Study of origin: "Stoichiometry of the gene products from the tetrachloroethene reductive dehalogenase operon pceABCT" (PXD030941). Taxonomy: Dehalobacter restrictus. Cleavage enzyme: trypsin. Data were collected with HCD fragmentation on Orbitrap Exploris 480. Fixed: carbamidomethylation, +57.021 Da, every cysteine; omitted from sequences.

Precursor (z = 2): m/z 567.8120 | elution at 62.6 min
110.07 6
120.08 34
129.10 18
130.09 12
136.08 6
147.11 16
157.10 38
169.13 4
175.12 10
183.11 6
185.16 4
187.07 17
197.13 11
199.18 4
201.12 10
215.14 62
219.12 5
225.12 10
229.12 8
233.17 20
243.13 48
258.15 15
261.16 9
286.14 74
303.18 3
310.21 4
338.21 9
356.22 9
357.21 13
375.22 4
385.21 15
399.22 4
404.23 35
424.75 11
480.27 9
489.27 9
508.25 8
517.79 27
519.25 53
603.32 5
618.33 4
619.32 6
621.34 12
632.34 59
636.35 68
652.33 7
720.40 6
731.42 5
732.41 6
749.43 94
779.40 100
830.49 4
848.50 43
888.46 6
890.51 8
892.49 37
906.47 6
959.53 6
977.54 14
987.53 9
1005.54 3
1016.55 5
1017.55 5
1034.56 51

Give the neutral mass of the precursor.
By the relation M = (m/z − 1.00728) × 2, M is 1133.609 Da.

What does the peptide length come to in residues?
It has 10 residues.

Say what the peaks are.
175.12 [y1 +R], 303.18 [y3 +AG], 404.23 [y4 +T], 519.25 [y5 +D], 632.34 [y6 +I], 779.40 [y7 +F], 892.49 [y8 +I], 243.13 [b2 +EL], 356.22 [b3 +I], 225.12 [b2-H2O], 338.21 [b3-H2O], 215.14 [a2], 489.27 [int. IFID], 120.08 [imm F]

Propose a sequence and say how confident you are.
ELIFIDTAGR [secure, 99%]

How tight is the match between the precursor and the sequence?
Theory gives m/z 567.8113; the error is then +1.2 ppm.

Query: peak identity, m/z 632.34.
Ion y6 is the peak at m/z 632.34: the last 6 residues (IDTAGR), charge 1+.

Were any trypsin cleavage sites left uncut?
None were missed.